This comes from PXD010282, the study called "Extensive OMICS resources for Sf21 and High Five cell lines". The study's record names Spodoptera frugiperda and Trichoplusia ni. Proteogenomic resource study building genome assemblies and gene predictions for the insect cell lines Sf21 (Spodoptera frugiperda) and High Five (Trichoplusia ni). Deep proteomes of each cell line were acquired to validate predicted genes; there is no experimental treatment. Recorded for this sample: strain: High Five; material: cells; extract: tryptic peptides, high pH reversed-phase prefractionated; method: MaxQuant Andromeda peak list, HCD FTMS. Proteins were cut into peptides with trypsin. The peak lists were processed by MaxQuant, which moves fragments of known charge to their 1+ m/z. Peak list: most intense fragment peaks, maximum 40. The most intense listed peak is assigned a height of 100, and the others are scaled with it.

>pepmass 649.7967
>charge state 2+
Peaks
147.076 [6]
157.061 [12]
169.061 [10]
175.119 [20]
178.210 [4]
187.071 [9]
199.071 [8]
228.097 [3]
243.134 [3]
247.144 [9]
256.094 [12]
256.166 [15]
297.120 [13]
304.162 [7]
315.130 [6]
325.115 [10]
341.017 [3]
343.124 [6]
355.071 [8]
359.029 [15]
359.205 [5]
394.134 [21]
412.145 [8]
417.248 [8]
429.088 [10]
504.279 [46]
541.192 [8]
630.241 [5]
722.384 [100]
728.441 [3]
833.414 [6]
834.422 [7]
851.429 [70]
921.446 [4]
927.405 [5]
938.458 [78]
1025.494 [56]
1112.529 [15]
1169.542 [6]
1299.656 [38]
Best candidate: EGSSSEAFSLER (almost certain)
Modifications: none | Formula: C53H83N15O23 | Precursor mass error: +0.2 ppm | Source protein: Pleckstrin homology domain-containing family J member 1 (LOC113497023, A0A7E5VVV1) | Position in protein: 225-236 | Measured neutral mass: 1297.579 Da
Labelled peaks: 175.119 -> y1, 304.162 -> y2, 417.248 -> y3, 504.279 -> y4, 722.384 -> y6, 851.429 -> y7, 938.458 -> y8, 1025.494 -> y9, 1112.529 -> y10, 1169.542 -> y11, 187.071 -> b2, 833.414 -> y7-18, 921.446 -> y8-17, 169.061 -> b2-18, 256.094 -> b3-18, 343.124 -> b4-18, 630.241 -> b7-18, 243.134 -> int(LE)